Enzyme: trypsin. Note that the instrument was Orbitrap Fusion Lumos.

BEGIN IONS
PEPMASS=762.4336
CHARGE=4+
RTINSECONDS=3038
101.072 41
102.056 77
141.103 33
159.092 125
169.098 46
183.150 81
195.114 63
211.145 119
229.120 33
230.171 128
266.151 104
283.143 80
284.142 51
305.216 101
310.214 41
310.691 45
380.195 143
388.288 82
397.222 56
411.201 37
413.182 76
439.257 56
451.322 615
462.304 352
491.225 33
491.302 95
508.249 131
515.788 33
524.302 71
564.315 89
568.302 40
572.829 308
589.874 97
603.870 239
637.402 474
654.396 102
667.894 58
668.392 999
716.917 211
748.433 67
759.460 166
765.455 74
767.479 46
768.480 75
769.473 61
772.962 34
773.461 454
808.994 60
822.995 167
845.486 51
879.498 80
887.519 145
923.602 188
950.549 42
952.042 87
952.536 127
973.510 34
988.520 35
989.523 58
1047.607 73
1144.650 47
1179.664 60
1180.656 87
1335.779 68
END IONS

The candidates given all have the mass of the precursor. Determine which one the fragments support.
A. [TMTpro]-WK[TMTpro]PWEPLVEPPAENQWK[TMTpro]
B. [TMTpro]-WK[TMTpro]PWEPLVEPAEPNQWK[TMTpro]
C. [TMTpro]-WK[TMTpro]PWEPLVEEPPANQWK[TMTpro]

C

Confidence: almost certain, 99%
Identified fragments:
101.07: imm. Q
102.06: imm. E
141.10: internal PA-CO
159.09: imm. W
169.10: internal PA
183.15: internal PL-CO
195.11: internal PP
211.15: internal PL
229.12: internal VE
266.15: internal PPA
283.14: internal PAN
284.14: internal PW
305.22: tag ion
310.21: internal PLV
310.69: y2-NH3 2+
380.20: internal PPAN
411.20: internal PANQ
413.18: internal PWE
439.26: internal EPLV
451.32: y1
462.30: b2 2+
491.30: b1
515.79: y6-NH3 2+
524.30: y6 2+
564.32: y7-NH3 2+
568.30: internal PLVEE
572.83: y7 2+
603.87: b4 2+
637.40: y2
668.39: b5 2+
716.92: b6 2+
748.43: y3-NH3
765.46: y3
773.46: b7 2+
823.00: b8 2+
845.49: internal K[TMTpro]PWE
879.50: y4
887.52: b9 2+
923.60: b2
950.55: y5
952.04: b10 2+
952.54: b10 2+ iso1
1047.61: y6
1144.65: y7
1335.78: b5